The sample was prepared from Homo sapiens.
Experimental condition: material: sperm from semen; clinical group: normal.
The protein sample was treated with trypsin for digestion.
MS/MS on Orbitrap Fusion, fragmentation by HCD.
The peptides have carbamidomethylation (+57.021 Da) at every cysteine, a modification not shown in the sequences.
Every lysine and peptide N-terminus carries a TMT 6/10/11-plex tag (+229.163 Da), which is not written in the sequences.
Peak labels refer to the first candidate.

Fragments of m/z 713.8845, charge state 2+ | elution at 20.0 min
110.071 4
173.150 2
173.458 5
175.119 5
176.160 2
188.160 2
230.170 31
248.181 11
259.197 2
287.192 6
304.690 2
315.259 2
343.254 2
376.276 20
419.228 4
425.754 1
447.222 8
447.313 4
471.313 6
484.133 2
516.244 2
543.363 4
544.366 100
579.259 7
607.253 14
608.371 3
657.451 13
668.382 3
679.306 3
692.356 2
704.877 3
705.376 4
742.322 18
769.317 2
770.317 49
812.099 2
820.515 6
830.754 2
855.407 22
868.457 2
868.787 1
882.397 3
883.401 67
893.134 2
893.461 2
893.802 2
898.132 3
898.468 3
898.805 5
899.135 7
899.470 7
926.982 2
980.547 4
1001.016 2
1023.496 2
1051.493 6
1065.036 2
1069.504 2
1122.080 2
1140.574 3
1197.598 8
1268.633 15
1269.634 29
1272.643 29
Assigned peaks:
376.28	y1
447.31	y2
544.37	y3
657.45	y4
820.52	y5
980.55	y6
1140.57	y7
287.19	b1
447.22	b2
607.25	b3
770.32	b4
883.40	b5
1051.49	b7
259.20	a1
419.23	a2
579.26	a3
742.32	a4
855.41	a5
1023.50	a7
704.88	parent-H2O 2+
705.38	parent-NH3 2+
484.13	int CCY
230.17	whole tag
Candidates: {"GCCYIPAK": "99%"}
Formula: C57[13C]8H105N13[15N]2O16S2; Calculated monoisotopic mass: 1425.7514 Da; Intensity explained: 67%; Bond coverage: 7 of 7; Species: Homo sapiens